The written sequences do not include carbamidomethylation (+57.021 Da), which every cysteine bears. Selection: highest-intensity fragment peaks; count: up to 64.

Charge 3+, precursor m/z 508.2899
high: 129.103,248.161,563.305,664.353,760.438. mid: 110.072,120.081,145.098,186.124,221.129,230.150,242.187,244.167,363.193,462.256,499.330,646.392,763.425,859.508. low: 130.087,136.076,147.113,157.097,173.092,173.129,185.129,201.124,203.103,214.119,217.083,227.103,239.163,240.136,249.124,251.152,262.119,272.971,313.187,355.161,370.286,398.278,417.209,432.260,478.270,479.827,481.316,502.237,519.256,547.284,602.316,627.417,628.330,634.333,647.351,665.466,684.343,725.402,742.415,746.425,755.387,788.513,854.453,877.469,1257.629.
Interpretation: LKGVTFNVTTVDTK (0.99)
PTMs: none; Calculated monoisotopic mass: 1521.8403 Da; Bonds covered: 11 of 13; Source protein: Chloride intracellular channel protein 1 (CLIC1, O00299); Residues: 36-49; Neutral mass: 1521.848 Da
Peak labels: 147.11 -> y1, 248.16 -> y2, 363.19 -> y3, 462.26 -> y4, 563.31 -> y5, 664.35 -> y6, 763.43 -> y7, 877.47 -> y8, 242.19 -> b2, 398.28 -> b4, 499.33 -> b5, 646.39 -> b6, 760.44 -> b7, 859.51 -> b8, 129.10 -> y1-H2O, 130.09 -> y1-NH3, 230.15 -> y2-H2O, 173.09 -> y3-H2O++, 481.32 -> b5-H2O, 370.29 -> a4, 157.10 -> GV internal, 173.13 -> VT-CO internal, 186.12 -> KG internal, 201.12 -> VT internal, 203.10 -> TT internal, 214.12 -> NV internal, 217.08 -> DT internal, 221.13 -> TF-CO internal, 249.12 -> TF internal, 262.12 -> FN internal, 120.08 -> imm F

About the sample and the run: The sample was obtained from Homo sapiens. Tandem mass spectra were obtained by HCD.